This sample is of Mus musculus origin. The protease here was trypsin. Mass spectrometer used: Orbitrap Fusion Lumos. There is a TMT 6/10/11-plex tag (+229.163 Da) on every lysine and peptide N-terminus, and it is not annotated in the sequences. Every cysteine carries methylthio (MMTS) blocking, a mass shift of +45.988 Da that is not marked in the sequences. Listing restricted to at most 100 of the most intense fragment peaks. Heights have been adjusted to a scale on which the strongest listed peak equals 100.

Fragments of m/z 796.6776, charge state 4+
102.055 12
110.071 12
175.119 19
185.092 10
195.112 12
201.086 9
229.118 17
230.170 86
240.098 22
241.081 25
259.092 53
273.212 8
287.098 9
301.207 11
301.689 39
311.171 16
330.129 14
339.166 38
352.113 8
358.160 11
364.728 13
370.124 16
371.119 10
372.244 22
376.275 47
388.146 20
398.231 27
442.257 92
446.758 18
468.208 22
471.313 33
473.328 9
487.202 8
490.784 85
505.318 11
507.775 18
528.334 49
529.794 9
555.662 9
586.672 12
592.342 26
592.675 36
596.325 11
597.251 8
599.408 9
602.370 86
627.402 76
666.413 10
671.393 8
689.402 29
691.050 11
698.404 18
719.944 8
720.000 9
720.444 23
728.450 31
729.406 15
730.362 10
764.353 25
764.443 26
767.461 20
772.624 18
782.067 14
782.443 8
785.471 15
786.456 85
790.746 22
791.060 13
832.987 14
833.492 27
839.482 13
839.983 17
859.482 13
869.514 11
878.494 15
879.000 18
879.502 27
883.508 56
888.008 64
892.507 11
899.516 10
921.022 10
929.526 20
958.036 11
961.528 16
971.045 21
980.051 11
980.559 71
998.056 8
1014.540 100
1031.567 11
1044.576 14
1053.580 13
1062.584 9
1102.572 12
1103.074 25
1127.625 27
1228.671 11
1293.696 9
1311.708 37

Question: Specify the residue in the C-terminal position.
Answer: K (lysine).

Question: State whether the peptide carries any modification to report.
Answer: Yes, the peptide carries phosphorylation on T12.

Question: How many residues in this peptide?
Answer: A total of 24 residues.

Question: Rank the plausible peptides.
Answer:
1. AAVGVTGNDITT(ph)PPNKEPPPSPEK, 98%

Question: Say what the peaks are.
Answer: 376.28 (y1), 505.32 (y2), 602.37 (y3), 301.69 (y3(2+)), 689.40 (y4), 786.46 (y5), 883.51 (y6), 442.26 (y6(2+)), 980.56 (y7), 490.78 (y7(2+)), 839.48 (y11(2+)), 888.01 (y12(2+)), 592.34 (y12(3+)), 301.21 (b1), 372.24 (b2), 471.31 (b3), 528.33 (b4), 627.40 (b5), 728.45 (b6), 785.47 (b7), 899.52 (b8), 1014.54 (b9), 1127.63 (b10), 1228.67 (b11), 1102.57 (b17(2+)), 671.39 (y4-18), 782.44 (y10-17(2+)), 879.00 (y12-18(2+)), 879.50 (y12-17(2+)), 929.53 (y13-98(2+)), 980.05 (y14-98(2+)), 767.46 (b7-18), 1311.71 (b12-98), 1053.58 (b17-98(2+)), 273.21 (a1), 599.41 (a5), 185.09 (internal PS), 195.11 (internal PP), 229.12 (internal DI), 287.10 (internal GND), 388.15 (internal TGND), 666.41 (internal PPNK), 698.40 (internal PNKE), 892.51 (internal PPNKEP), 102.06 (immonium E), 230.17 (whole tag), 592.68 (y12(3+) isotope), 839.98 (y11(2+) isotope), 1103.07 (b17(2+) isotope)

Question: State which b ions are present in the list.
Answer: b1, b2, b3, b4, b5, b6, b7, b8, b9, b10, b11 and b17.

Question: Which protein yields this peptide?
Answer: Microtubule-associated protein 4 (Map4, P27546), residues 647 to 670.

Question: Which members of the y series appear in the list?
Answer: y1, y2, y3, y4, y5, y6, y7, y11 and y12.

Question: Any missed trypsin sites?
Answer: Cleavage did not occur after K16; the total is 1.